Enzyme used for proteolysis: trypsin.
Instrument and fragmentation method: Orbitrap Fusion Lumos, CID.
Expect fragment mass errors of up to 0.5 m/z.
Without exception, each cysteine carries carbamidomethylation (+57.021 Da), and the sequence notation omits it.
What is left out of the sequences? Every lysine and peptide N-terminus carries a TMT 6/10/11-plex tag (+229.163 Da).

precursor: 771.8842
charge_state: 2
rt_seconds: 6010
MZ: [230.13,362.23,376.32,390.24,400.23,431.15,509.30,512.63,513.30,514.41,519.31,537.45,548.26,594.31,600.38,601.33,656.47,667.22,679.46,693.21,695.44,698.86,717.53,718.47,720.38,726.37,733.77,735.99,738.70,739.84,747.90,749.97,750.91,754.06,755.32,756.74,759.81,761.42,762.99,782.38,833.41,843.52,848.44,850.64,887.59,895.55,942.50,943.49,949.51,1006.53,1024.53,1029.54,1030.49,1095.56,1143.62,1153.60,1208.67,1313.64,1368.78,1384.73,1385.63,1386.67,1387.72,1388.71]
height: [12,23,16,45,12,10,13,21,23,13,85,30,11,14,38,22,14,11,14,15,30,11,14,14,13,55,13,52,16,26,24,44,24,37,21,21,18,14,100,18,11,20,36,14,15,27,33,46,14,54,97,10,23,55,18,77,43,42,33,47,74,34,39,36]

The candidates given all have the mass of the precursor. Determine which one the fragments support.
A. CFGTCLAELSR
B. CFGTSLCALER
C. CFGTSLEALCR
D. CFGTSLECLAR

C - CFGTSLEALCR. Matching b and y ions: 9 for A, 12 for B, 16 for C and 14 for D.

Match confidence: 99%
Matched peaks:
362.23,a1
390.24,b1
431.15,y3-NH3
509.30,a2
519.31,y4
537.45,b2
594.31,b3
695.44,b4
761.42,y6
762.99,p-H2O++
782.38,b5
848.44,y7
895.55,b6
949.51,y8
1006.53,y9
1024.53,b7
1095.56,b8
1153.60,y10
1208.67,b9
1368.78,b10